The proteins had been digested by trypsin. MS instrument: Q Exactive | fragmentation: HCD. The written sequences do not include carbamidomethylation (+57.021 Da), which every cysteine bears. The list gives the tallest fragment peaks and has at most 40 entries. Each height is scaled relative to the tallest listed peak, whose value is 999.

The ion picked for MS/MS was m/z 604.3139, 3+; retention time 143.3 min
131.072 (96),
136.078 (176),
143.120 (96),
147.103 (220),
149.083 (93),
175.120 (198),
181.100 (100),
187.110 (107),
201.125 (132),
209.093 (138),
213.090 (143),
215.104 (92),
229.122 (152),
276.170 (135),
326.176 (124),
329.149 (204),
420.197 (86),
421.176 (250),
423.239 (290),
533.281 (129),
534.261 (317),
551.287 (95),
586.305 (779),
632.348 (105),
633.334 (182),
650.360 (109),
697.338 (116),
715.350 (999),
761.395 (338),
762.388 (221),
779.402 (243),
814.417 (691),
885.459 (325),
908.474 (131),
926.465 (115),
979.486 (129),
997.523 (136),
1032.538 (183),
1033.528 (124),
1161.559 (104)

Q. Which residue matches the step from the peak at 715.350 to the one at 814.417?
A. The gap amounts to 99.067; the matching residue is valine (V) at residue mass 99.068.

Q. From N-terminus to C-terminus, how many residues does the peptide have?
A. The peptide has 15 residues.

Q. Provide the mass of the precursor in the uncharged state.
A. 1809.920 Da, obtained as 3 × (m/z − 1.00728).

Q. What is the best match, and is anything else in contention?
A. QPPDLVEFAVEYFTR (confidence 99%)

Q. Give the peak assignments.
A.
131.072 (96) [unassigned],
136.078 (176) [imm. Y],
143.120 (96) [unassigned],
147.103 (220) [unassigned],
149.083 (93) [unassigned],
175.120 (198) [y_1],
181.100 (100) [unassigned],
187.110 (107) [unassigned],
201.125 (132) [int DL-CO],
209.093 (138) [b_2-NH3],
213.090 (143) [int PD],
215.104 (92) [unassigned],
229.122 (152) [int DL],
276.170 (135) [y_2],
326.176 (124) [int PDL],
329.149 (204) [unassigned],
420.197 (86) [b_4-H2O],
421.176 (250) [b_4-NH3],
423.239 (290) [y_3],
533.281 (129) [b_5-H2O],
534.261 (317) [b_5-NH3],
551.287 (95) [b_5],
586.305 (779) [y_4],
632.348 (105) [b_6-H2O],
633.334 (182) [b_6-NH3],
650.360 (109) [b_6],
697.338 (116) [y_5-H2O],
715.350 (999) [y_5],
761.395 (338) [b_7-H2O],
762.388 (221) [unassigned],
779.402 (243) [b_7],
814.417 (691) [y_6],
885.459 (325) [y_7],
908.474 (131) [unassigned],
926.465 (115) [b_8],
979.486 (129) [unassigned],
997.523 (136) [unassigned],
1032.538 (183) [unassigned],
1033.528 (124) [unassigned],
1161.559 (104) [y_9]

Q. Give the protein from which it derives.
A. cAMP-dependent protein kinase type II-alpha regulatory subunit (PRKAR2A, P13861), residues 25 to 39.